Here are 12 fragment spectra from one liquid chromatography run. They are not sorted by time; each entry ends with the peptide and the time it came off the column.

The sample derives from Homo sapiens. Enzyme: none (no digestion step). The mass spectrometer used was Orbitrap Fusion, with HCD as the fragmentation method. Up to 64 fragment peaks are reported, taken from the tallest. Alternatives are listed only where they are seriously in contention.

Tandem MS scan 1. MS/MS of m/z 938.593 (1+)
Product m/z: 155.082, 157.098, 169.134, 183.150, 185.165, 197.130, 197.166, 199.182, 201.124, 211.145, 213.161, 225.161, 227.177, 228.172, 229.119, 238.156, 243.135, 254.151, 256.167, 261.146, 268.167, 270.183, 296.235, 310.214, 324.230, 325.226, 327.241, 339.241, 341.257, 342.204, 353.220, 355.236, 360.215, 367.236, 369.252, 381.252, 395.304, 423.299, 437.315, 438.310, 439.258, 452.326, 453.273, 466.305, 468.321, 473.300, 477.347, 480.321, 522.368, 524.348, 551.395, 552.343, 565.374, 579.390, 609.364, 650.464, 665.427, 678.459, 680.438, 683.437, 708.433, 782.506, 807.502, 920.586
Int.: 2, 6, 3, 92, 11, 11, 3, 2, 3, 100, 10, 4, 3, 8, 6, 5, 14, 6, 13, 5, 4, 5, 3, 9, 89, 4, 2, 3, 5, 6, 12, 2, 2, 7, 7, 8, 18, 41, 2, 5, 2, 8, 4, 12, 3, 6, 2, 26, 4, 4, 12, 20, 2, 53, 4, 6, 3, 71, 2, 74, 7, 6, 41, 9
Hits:
1. GVVPILVEL | very strong
Identified fragments:
- y(2), 261.146
- y(3), 360.215
- y(4), 473.300
- y(6), 683.437
- y(7), 782.506
- b(2), 157.098
- b(3), 256.167
- b(4), 353.220
- b(5), 466.305
- b(6), 579.390
- b(7), 678.459
- b(8), 807.502
- y(2)-18, 243.135
- y(3)-18, 342.204
- y(6)-18, 665.427
- a(3), 228.172
- a(4), 325.226
- a(5), 438.310
- a(6), 551.395
- a(7), 650.464
- p-18, 920.586
- internal-VPI, 310.214
- internal-PIL, 324.230
- internal-VPIL, 423.299
- internal-PILVE, 552.343
Eluted at 110.0 min

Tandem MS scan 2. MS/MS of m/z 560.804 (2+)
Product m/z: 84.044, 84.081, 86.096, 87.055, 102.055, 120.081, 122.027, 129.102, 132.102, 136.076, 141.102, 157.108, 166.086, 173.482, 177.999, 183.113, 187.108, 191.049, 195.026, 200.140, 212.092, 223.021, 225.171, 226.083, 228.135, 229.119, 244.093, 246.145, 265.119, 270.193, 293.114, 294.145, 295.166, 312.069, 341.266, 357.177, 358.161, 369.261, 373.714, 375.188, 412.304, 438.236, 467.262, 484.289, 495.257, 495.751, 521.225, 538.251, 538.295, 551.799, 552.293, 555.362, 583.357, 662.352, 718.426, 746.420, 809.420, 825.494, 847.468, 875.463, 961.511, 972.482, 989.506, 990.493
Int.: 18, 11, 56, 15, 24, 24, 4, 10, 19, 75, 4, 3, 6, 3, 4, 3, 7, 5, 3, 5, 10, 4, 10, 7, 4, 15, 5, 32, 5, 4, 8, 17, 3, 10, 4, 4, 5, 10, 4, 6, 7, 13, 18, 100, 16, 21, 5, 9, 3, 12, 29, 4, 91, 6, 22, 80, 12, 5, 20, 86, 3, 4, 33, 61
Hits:
1. RIVDVYENL | very strong
Identified fragments:
- y(1), 132.102
- y(2), 246.145
- y(3), 375.188
- y(4), 538.251
- b(2), 270.193
- b(3), 369.261
- b(4), 484.289
- b(5), 583.357
- b(6), 746.420
- b(6)^2, 373.714
- b(7), 875.463
- b(7)^2, 438.236
- b(8), 989.506
- b(8)^2, 495.257
- y(2)-18, 228.135
- y(2)-17, 229.119
- y(3)-18, 357.177
- y(3)-17, 358.161
- y(4)-17, 521.225
- b(4)-17, 467.262
- b(8)-17, 972.482
- a(3), 341.266
- a(5), 555.362
- a(6), 718.426
- a(7), 847.468
- a(8), 961.511
- p-18^2, 551.799
- p-17^2, 552.293
- internal-EN-18, 226.083
- internal-EN, 244.093
- internal-YE-28, 265.119
- internal-YE, 293.114
- imm(E-18), 84.044
- imm(L/I), 86.096
- imm(N), 87.055
- imm(E), 102.055
- imm(Y), 136.076
Eluted at 67.0 min

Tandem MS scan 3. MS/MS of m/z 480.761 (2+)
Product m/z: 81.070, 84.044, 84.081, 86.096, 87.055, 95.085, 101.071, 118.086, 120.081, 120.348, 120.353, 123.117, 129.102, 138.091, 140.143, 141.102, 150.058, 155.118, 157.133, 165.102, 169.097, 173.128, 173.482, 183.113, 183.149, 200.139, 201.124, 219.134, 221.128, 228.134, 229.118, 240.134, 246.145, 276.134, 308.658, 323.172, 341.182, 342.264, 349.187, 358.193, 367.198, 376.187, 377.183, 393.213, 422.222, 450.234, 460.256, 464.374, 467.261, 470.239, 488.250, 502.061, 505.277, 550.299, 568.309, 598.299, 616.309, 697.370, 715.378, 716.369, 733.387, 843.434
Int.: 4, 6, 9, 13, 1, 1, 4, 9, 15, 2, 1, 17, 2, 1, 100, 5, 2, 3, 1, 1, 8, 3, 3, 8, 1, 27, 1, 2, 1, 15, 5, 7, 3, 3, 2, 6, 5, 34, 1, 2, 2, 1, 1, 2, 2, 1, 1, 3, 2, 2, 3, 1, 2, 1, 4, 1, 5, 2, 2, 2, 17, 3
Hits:
1. NLPAATFQV | very strong
Identified fragments:
- y(1), 118.086
- y(2), 246.145
- y(3), 393.213
- y(7), 733.387
- b(2), 228.134
- b(5), 467.261
- b(6), 568.309
- b(7), 715.378
- b(8), 843.434
- y(2)-17, 229.118
- y(3)-17, 376.187
- b(5)-17, 450.234
- b(6)-18, 550.299
- b(7)-18, 697.370
- a(1), 87.055
- a(2), 200.139
- internal-PAA, 240.134
- internal-PAAT, 341.182
- internal-TFQ, 377.183
- internal-PAATF, 488.250
- internal-PAATFQ, 616.309
- imm(Q-17), 84.044
- imm(L/I), 86.096
- imm(Q), 101.071
- imm(F), 120.081
Eluted at 78.0 min

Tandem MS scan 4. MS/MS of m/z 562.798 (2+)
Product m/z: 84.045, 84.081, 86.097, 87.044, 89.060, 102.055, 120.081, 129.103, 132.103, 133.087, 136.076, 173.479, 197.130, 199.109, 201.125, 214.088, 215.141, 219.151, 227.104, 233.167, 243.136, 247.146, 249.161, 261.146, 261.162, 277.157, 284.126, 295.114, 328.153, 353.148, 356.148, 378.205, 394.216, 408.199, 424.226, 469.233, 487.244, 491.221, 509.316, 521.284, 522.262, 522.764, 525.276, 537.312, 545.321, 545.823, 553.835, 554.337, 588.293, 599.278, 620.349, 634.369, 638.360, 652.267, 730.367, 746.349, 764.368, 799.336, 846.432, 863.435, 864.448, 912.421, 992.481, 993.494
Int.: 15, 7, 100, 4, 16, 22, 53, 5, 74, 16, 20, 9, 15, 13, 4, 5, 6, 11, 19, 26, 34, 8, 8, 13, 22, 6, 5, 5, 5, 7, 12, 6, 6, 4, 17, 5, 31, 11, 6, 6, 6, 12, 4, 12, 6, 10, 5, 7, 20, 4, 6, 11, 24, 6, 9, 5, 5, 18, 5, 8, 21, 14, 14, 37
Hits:
1. FIYITPEEL | very strong
Identified fragments:
- y(1), 132.103
- y(2), 261.146
- y(4), 487.244
- y(5), 588.293
- b(2), 261.162
- b(3), 424.226
- b(4), 537.312
- b(5), 638.360
- b(8), 993.494
- y(2)-18, 243.136
- y(4)-18, 469.233
- b(5)-18, 620.349
- a(2), 233.167
- a(4), 509.316
- internal-IT-18, 197.130
- internal-TP, 199.109
- internal-IT, 215.141
- internal-PE, 227.104
- internal-IY-28, 249.161
- internal-IY, 277.157
- internal-TPE, 328.153
- internal-PEE, 356.148
- internal-YIT, 378.205
- imm(E-18), 84.045
- imm(L/I), 86.097
- imm(E), 102.055
- imm(F), 120.081
- imm(Y), 136.076
Eluted at 98.7 min

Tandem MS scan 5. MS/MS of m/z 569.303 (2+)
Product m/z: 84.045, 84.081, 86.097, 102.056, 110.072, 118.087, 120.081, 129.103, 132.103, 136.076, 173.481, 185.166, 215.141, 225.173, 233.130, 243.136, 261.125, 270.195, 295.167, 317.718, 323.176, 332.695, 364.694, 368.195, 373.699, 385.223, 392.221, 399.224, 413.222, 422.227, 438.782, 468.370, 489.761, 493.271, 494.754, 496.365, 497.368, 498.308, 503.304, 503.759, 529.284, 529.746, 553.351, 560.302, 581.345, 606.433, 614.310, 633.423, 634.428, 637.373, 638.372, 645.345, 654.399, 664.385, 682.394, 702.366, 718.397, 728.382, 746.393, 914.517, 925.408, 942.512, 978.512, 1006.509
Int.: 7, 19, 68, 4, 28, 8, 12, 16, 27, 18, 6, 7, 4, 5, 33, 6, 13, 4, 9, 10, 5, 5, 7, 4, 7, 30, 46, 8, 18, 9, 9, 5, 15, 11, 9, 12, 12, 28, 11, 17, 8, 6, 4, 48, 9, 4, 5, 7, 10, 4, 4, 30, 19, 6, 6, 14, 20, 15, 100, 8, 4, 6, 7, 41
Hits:
1. RLDLM(ox)TPYL | very strong
Identified fragments:
- y(1), 132.103
- y(2), 295.167
- y(3), 392.221
- y(4), 493.271
- b(2), 270.195
- b(3), 385.223
- b(4), 498.308
- b(5), 645.345
- b(5)^2, 323.176
- b(6), 746.393
- b(6)^2, 373.699
- b(7)^2, 422.227
- b(8), 1006.509
- b(8)^2, 503.759
- b(3)-17, 368.195
- b(5)-64, 581.345
- b(6)-64, 682.394
- b(6)-18, 728.382
- b(6)-18^2, 364.694
- b(7)-18^2, 413.222
- b(8)-64, 942.512
- b(8)-18^2, 494.754
- a(6), 718.397
- a(8), 978.512
- p-18^2, 560.302
- internal-PY-28, 233.130
- internal-PY, 261.125
- imm(L/I), 86.097
- imm(Y), 136.076
Eluted at 75.2 min

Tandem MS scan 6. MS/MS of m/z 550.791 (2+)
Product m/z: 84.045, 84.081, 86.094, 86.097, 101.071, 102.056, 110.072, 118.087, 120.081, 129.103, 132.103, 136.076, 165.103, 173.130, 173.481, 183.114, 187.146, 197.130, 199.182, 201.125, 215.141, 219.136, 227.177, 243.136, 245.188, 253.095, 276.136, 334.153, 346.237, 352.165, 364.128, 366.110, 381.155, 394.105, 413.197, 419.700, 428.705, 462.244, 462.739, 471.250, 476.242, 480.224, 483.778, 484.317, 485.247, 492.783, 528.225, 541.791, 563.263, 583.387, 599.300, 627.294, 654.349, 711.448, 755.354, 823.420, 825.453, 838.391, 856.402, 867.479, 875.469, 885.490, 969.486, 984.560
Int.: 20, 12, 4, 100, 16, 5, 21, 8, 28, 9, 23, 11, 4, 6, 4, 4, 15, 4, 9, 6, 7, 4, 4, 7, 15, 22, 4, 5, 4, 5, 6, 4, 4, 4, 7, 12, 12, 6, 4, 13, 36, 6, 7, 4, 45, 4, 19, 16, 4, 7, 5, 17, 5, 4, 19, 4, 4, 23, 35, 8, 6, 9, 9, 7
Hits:
1. FQHDVQTLL | very strong
Identified fragments:
- y(1), 132.103
- y(2), 245.188
- y(3), 346.237
- y(7), 825.453
- b(2), 276.136
- b(3), 413.197
- b(4), 528.225
- b(5), 627.294
- b(6), 755.354
- b(7), 856.402
- b(7)^2, 428.705
- b(8), 969.486
- b(8)^2, 485.247
- y(2)-18, 227.177
- b(7)-18, 838.391
- b(7)-18^2, 419.700
- b(8)-18^2, 476.242
- a(5), 599.300
- p-18^2, 541.791
- internal-TL-28, 187.146
- internal-TL-18, 197.130
- internal-TL, 215.141
- internal-HD, 253.095
- internal-HDV, 352.165
- internal-QHD, 381.155
- internal-QHDV, 480.224
- imm(Q-17), 84.045
- imm(L/I), 86.097
- imm(Q), 101.071
- imm(H), 110.072
- imm(F), 120.081
Eluted at 61.6 min

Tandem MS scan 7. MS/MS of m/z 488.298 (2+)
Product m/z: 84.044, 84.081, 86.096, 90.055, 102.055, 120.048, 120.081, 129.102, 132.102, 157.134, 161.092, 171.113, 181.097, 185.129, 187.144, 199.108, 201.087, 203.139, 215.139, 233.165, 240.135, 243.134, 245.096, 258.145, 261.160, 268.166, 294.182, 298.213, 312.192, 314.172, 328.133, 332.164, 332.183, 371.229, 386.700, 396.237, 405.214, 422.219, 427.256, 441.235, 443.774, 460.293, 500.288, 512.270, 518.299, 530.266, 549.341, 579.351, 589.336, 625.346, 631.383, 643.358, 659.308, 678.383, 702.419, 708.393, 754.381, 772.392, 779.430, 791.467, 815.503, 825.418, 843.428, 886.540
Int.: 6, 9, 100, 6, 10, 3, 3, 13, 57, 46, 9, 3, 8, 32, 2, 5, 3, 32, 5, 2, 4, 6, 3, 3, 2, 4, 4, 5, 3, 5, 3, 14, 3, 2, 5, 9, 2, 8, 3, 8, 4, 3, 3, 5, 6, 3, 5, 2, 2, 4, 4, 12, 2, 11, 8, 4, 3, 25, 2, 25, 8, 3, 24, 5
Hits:
1. ALLEKFLAA | very strong
Identified fragments:
- y(1), 90.055
- y(2), 161.092
- y(5), 549.341
- y(6), 678.383
- y(7), 791.467
- y(7)^2, 396.237
- b(2), 185.129
- b(3), 298.213
- b(4), 427.256
- b(6), 702.419
- b(7), 815.503
- b(8), 886.540
- b(8)^2, 443.774
- a(2), 157.134
- internal-LE-28, 215.139
- internal-FL-28, 233.165
- internal-EK-18, 240.135
- internal-LE, 243.134
- internal-EK, 258.145
- internal-FL, 261.160
- internal-LEK, 371.229
- internal-EKF, 405.214
- internal-KFLA, 460.293
- internal-LEKF, 518.299
- imm(E-18), 84.044
- imm(K-17), 84.081
- imm(L/I), 86.096
- imm(E), 102.055
- imm(F), 120.081
Probable second peptide in the scan: ALM(ox)PTLEAL, 2+, precursor 487.77. Ions: y(1) 132.102, y(2) 203.139, b(3) 332.164, y(3) 332.183, b(5) 530.266, b(7) 772.392, b(8) 843.428
Eluted at 80.6 min

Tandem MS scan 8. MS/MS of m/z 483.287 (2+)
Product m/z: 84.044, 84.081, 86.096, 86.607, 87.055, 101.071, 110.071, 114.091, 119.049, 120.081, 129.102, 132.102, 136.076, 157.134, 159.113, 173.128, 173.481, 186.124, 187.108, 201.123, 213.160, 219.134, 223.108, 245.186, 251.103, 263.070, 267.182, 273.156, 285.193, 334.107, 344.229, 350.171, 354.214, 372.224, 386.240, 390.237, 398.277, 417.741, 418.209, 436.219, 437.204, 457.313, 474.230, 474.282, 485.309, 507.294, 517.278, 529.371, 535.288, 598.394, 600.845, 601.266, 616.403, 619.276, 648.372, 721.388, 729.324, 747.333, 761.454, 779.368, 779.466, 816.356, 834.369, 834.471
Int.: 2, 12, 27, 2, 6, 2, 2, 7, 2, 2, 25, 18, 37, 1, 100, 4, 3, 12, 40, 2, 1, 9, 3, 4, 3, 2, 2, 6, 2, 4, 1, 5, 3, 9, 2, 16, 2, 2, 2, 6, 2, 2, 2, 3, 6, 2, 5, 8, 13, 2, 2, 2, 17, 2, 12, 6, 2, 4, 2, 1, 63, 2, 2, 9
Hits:
1. SVYSGKVLL | very strong
Identified fragments:
- y(1), 132.102
- y(2), 245.186
- y(5), 529.371
- y(6), 616.403
- y(7), 779.466
- y(7)^2, 390.237
- b(2), 187.108
- b(3), 350.171
- b(4), 437.204
- b(7), 721.388
- b(8), 834.471
- b(8)^2, 417.741
- y(1)-18, 114.091
- y(6)-18, 598.394
- y(7)-18, 761.454
- a(2), 159.113
- p-18^2, 474.282
- internal-GK, 186.124
- internal-VL, 213.160
- internal-YS-28, 223.108
- internal-YS, 251.103
- internal-SGK, 273.156
- internal-GKV, 285.193
- internal-SGKV, 372.224
- internal-GKVL, 398.277
- internal-YSGK, 436.219
- imm(K-17), 84.081
- imm(L/I), 86.096
- imm(Y), 136.076
Eluted at 57.7 min

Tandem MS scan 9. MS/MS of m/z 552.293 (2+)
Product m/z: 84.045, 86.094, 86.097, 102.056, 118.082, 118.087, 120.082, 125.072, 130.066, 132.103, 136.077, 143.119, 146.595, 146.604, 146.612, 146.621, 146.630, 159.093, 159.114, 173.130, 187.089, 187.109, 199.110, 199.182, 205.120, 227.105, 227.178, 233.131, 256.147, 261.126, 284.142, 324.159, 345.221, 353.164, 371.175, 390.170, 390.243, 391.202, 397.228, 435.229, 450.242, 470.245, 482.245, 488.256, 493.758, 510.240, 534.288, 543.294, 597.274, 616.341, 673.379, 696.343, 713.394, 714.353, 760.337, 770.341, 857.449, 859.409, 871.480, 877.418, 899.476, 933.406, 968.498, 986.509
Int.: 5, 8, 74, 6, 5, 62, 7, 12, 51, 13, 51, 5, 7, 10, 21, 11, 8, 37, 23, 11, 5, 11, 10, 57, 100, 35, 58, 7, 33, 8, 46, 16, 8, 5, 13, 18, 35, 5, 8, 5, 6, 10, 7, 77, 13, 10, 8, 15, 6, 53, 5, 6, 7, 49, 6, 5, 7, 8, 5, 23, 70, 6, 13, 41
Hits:
1. LLYPEPWSV | very strong
Identified fragments:
- y(1), 118.087
- y(2), 205.120
- y(3), 391.202
- y(4), 488.256
- y(6), 714.353
- y(7), 877.418
- b(2), 227.178
- b(3), 390.243
- b(5), 616.341
- b(6), 713.394
- b(7), 899.476
- b(8), 986.509
- y(2)-18, 187.109
- y(4)-18, 470.245
- y(6)-18, 696.343
- y(7)-18, 859.409
- b(8)-18, 968.498
- a(2), 199.182
- a(7), 871.480
- p-18^2, 543.294
- internal-PE-28, 199.110
- internal-PE, 227.105
- internal-YP-28, 233.131
- internal-PW-28, 256.147
- internal-YP, 261.126
- internal-PW, 284.142
- internal-PEP, 324.159
- internal-PWS-18, 353.164
- internal-PWS, 371.175
- internal-YPE, 390.170
- internal-PEPW, 510.240
- internal-PEPWS, 597.274
- imm(E-18), 84.045
- imm(L/I), 86.097
- imm(E), 102.056
- imm(Y), 136.077
- imm(W), 159.093
Eluted at 99.3 min

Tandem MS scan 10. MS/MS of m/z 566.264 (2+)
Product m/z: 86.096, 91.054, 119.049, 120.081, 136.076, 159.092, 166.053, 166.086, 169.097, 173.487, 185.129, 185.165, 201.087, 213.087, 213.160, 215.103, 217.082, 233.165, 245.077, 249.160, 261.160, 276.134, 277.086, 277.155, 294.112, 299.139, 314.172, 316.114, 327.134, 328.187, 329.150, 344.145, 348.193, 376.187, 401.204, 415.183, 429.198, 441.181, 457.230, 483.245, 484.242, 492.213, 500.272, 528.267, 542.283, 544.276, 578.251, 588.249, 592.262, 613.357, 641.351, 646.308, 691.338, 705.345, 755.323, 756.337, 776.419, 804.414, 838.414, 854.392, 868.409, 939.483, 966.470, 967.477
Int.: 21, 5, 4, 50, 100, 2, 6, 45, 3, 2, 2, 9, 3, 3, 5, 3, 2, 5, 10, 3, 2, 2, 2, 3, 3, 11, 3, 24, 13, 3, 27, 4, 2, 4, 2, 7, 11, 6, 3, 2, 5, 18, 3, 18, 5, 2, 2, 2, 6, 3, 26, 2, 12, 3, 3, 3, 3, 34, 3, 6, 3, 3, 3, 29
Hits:
1. FLDPAFFQM(ox) | very strong
Identified fragments:
- y(1), 166.053
- y(2), 294.112
- y(3), 441.181
- y(4), 588.249
- y(6), 756.337
- b(2), 261.160
- b(3), 376.187
- b(5), 544.276
- b(7), 838.414
- b(8), 966.470
- y(2)-17, 277.086
- a(2), 233.165
- a(3), 348.193
- imm(L/I), 86.096
- imm(F), 120.081
Probable second peptide in the scan: IVDEAIYYF, 2+, precursor 566.78. Ions: y(1) 166.086, b(2) 213.160, b(3) 328.187, y(2) 329.150, b(4) 457.230, y(3) 492.213, b(5) 528.267, b(6) 641.351, b(7) 804.414, b(8) 967.477
Eluted at 98.0 min

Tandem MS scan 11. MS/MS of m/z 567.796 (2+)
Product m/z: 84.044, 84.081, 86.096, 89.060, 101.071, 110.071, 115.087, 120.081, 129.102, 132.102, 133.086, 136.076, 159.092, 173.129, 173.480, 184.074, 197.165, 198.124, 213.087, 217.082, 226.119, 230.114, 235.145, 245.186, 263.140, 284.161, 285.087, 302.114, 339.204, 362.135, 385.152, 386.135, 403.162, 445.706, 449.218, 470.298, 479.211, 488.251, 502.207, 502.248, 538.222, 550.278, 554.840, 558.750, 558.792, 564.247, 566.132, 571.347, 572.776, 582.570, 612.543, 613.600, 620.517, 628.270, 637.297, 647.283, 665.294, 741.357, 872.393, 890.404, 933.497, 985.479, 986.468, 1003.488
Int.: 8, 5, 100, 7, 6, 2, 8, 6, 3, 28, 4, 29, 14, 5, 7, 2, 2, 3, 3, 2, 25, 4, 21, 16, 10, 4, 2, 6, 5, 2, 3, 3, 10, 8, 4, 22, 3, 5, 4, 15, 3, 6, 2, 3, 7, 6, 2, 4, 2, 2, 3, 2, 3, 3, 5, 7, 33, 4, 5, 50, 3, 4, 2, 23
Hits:
1. YVWDTPQIL | very strong
Identified fragments:
- y(1), 132.102
- y(2), 245.186
- y(4), 470.298
- y(5), 571.347
- b(2), 263.140
- b(3), 449.218
- b(4), 564.247
- b(5), 665.294
- b(7), 890.404
- b(8), 1003.488
- b(5)-18, 647.283
- b(7)-18, 872.393
- b(8)-18, 985.479
- b(8)-17, 986.468
- a(2), 235.145
- a(5), 637.297
- p-18^2, 558.792
- internal-PQ-28, 198.124
- internal-DT, 217.082
- internal-PQ, 226.119
- internal-WD, 302.114
- internal-PQI, 339.204
- internal-WDT-18, 385.152
- internal-WDT, 403.162
- imm(Q-17), 84.044
- imm(L/I), 86.096
- imm(Q), 101.071
- imm(Y), 136.076
- imm(W), 159.092
Eluted at 101.5 min

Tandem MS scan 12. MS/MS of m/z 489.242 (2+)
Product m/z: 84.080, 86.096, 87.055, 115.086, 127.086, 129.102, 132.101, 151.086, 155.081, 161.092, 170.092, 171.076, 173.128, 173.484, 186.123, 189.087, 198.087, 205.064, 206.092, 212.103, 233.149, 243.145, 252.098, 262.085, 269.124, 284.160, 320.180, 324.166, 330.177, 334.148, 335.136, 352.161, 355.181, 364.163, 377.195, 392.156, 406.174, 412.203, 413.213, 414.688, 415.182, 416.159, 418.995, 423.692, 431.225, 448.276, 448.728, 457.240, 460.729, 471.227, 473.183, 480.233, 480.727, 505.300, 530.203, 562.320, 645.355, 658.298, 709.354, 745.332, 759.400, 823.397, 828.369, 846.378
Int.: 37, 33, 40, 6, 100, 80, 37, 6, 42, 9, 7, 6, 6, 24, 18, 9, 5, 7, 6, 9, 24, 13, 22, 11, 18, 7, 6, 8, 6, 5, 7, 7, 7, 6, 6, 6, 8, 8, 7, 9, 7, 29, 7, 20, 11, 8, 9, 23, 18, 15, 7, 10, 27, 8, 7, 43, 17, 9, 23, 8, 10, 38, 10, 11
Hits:
1. GPNM(ox)GGKSTL | very strong
Identified fragments:
- y(1), 132.101
- y(2), 233.149
- y(3), 320.180
- y(4), 448.276
- y(5), 505.300
- y(6), 562.320
- y(7), 709.354
- y(7)^2, 355.181
- y(8), 823.397
- y(8)^2, 412.203
- y(9)^2, 460.729
- b(2), 155.081
- b(3), 269.124
- b(4), 416.159
- b(5), 473.183
- b(6), 530.203
- b(7), 658.298
- b(8), 745.332
- b(9), 846.378
- b(9)^2, 423.692
- y(7)-64, 645.355
- y(8)-64, 759.400
- b(3)-17, 252.098
- b(4)-64, 352.161
- b(8)-18^2, 364.163
- b(9)-18, 828.369
- b(9)-18^2, 414.688
- b(9)-17^2, 415.182
- a(2), 127.086
- p-64^2, 457.240
- p-18^2, 480.233
- p-17^2, 480.727
- internal-ST-28, 161.092
- internal-ST-18, 171.076
- internal-GK, 186.123
- internal-ST, 189.087
- internal-M(ox)G, 205.064
- internal-PN, 212.103
- internal-GGK, 243.145
- internal-NM(ox), 262.085
- internal-GGKS, 330.177
- imm(K-17), 84.080
- imm(L/I), 86.096
- imm(N), 87.055
Eluted at 21.7 min